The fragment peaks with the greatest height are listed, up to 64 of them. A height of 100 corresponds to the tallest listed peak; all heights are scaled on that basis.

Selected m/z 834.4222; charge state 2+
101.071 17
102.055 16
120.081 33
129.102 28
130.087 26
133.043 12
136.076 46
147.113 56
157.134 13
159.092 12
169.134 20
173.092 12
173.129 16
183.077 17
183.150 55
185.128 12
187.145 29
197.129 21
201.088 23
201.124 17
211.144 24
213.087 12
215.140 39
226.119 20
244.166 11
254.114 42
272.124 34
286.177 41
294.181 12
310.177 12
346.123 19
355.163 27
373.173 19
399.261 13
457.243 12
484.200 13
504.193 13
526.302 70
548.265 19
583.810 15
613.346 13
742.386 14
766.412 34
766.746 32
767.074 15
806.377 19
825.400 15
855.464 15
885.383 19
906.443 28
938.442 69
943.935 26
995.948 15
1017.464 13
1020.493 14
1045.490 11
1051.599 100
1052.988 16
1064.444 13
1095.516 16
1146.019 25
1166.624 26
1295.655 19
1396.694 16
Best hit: [+42.0106]-ASATEDPVLERYFK
ID confidence: 99%
Other contenders: none close
Mods: acetylation on the N-terminus; Elemental formula: C75H114N18O25; Precursor error: +5.7 ppm; Share of listed intensity explained: 52%; Cleavages seen: 11 of 13
Interpreted peaks: 147.11 [y1] | 294.18 [y2] | 457.24 [y3] | 613.35 [y4] | 742.39 [y5] | 855.46 [y6] | 1051.60 [y8] | 526.30 [y8^2] | 1166.62 [y9] | 583.81 [y9^2] | 1295.66 [y10] | 1396.69 [y11] | 201.09 [b2] | 272.12 [b3] | 373.17 [b4] | 129.10 [y1-H2O] | 130.09 [y1-NH3] | 183.08 [b2-H2O] | 254.11 [b3-H2O] | 355.16 [b4-H2O] | 484.20 [b5-H2O] | 173.09 [a2] | 825.40 [prec-H2O^2] | 169.13 [internal PV-CO] | 197.13 [internal PV] | 213.09 [internal DP] | 346.12 [internal TED] | 102.06 [imm. E] | 120.08 [imm. F] | 136.08 [imm. Y]

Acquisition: Sample: Homo sapiens. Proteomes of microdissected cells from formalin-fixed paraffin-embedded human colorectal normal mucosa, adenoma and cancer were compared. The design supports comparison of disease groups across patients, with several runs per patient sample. The peptides come from proteins digested with trypsin. The method of fragmentation was HCD.